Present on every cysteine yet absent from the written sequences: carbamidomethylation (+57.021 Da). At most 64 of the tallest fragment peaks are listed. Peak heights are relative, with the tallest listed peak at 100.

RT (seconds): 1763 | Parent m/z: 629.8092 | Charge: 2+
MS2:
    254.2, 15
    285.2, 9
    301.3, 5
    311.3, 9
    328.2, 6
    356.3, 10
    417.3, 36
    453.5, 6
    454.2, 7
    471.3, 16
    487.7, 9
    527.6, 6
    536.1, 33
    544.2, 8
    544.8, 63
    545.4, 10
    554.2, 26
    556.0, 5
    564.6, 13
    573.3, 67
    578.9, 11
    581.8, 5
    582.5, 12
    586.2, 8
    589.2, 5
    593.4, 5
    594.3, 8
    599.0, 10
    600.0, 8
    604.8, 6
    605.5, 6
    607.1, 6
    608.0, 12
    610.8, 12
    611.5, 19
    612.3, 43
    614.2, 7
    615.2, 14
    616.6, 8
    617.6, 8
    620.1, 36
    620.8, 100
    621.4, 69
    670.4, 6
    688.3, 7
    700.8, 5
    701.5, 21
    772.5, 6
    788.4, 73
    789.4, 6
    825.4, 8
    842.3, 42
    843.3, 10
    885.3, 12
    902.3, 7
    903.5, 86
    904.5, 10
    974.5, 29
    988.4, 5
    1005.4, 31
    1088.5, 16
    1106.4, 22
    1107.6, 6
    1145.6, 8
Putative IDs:
- LGNADSFHYTK[+6.0201] (confident)
Molecular formula: C50[13C]6H81N15O18 | Theoretical neutral mass: 1257.6085 Da | Intensity explained: 62% | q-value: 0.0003 | Protein match: Unconventional myosin-Va (Myo5a, Q99104) | Species: Mus musculus | Neutral mass: 1257.604 Da | Order not shown by the fragments: none
Fragment assignments: 254.2 y2 +TK[+6.0201] | 417.3 y3 +Y | 554.2 y4 +H | 701.5 y5 +F | 788.4 y6 +S | 903.5 y7 +D | 974.5 y8 +A | 487.7 y8++ | 544.8 y9++ +N | 1145.6 y10 +G | 573.3 y10++ | 285.2 b3 +LGN | 356.3 b4 +A | 471.3 b5 +D | 842.3 b8 +SFH | 1005.4 b9 +Y | 1106.4 b10 +T | 454.2 b5-NH3 | 688.3 b7-NH3 | 825.4 b8-NH3 | 988.4 b9-NH3 | 328.2 a4 | 1088.5 y9 or b10-H2O | 620.8 precursor-H2O++ | 789.4 y6 isotope | 843.3 b8 isotope | 904.5 y7 isotope | 1107.6 b10 isotope

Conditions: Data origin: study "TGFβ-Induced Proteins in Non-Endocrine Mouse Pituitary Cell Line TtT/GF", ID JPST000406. Sample origin: Mus musculus. The study asks which proteins are induced by TGFβ in the mouse pituitary cell line TtT/GF, which has folliculostellate and pericyte-like properties. SILAC was used: vehicle-treated cells in light medium were mixed with heavy-labelled cells treated with TGFβ or with the TGFβ receptor I inhibitor SB431542, in three experiments, with fractionated samples measured twice. The sample: strain: TtT/GF; material: cultured cells; silac mix: vehicle (light) and TGFβ (heavy); fraction: fraction 16. Enzyme used for proteolysis: trypsin. Spectra were acquired on LTQ Orbitrap. Fragment tolerance: 0.5 m/z.